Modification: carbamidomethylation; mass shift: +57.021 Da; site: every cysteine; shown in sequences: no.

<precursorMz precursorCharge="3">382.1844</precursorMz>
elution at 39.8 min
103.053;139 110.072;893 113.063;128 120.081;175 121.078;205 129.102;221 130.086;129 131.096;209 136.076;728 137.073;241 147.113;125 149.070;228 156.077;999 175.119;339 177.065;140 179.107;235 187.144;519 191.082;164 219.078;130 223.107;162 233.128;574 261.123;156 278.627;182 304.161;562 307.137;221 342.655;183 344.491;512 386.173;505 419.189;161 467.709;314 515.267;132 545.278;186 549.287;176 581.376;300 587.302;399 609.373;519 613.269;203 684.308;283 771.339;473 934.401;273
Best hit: LPYSAGHDER
Assignment confidence: 99%
PTMs: none
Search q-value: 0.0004
Precursor neutral mass: 1143.531 Da
Residues the ladder does not order: none
Matched peaks: 175.119 is y1, 304.161 is y2, 419.189 is y3, 278.627 is y4++, 613.269 is y5, 307.137 is y5++, 684.308 is y6, 342.655 is y6++, 771.339 is y7, 386.173 is y7++, 934.401 is y8, 467.709 is y8++, 344.491 is y9+++, 233.128 is internal PY-CO, 261.123 is internal PY, 110.072 is imm. H, 136.076 is imm. Y

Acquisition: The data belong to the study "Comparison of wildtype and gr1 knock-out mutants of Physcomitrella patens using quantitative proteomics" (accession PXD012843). Taxonomy: Physcomitrium patens. Conditions of this sample: material: protonema; treatment: low light; mixed genotypes: wild type background (plastid roGFP2 sensor line) and gr1 knockout. Enzymatic digestion was performed using trypsin. Mass spectrometer Q Exactive, fragmentation HCD.